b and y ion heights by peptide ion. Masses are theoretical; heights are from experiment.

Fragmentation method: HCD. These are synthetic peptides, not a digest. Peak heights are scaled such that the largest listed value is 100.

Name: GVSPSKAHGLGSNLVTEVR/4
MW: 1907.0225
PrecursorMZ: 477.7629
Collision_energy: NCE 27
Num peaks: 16
157.097 7 b2
175.119 4 y1
244.129 5 b3
252.642 4 y4^2
274.187 16 y2
302.177 2 y5^2
403.230 8 y3
496.270 2 b11^2
504.278 100 y4
539.786 3 b12^2
578.644 1 b18^3
584.651 1 y17^3
596.807 69 b13^2
603.346 22 y5
653.349 40 b14^2
764.405 1 b8

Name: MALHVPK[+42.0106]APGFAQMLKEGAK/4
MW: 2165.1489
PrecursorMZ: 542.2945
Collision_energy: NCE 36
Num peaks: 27
147.113 35 y1
203.085 4 b2
275.171 17 y3
404.214 17 y4
410.231 10 b7^2
426.229 35 y12^3
453.228 41 b4
488.268 12 y9^2
494.276 4 b9^2
532.309 30 y5
552.296 100 b5
561.802 13 y10^2
590.313 29 y11^2
638.840 68 y12^2
645.393 27 y6
649.349 3 b6
674.358 10 y13^2
776.433 43 y7
807.937 14 y15^2
819.455 22 b7
890.492 14 b8
904.492 20 y8
975.529 28 y9
1122.598 3 y10
1179.619 15 y11
1276.672 17 y12
1347.709 5 y13

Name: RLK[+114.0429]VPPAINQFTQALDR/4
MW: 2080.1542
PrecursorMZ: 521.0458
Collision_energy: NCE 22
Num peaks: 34
175.119 5 y1
237.637 3 y4^2
256.669 1 b3^2
290.146 10 y2
301.666 6 y5^2
306.203 28 b4^2
352.190 13 y6^2
354.729 65 b5^2
403.230 27 y3
411.247 8 b10^3
425.725 4 y7^2
438.774 8 b7^2
460.270 3 b11^3
474.267 59 y4
489.754 2 y8^2
493.953 18 b12^3
495.316 11 b8^2
512.330 4 b3
552.338 13 b9^2
560.318 2 b14^3
602.326 76 y5
603.317 28 y10^2
611.399 100 b4
616.367 93 b10^2
687.362 40 y12^2
689.901 34 b11^2
703.373 58 y6
735.889 34 y13^2
740.425 17 b12^2
804.454 4 b13^2
839.973 3 b14^2
850.442 9 y7
876.541 3 b7
989.625 3 b8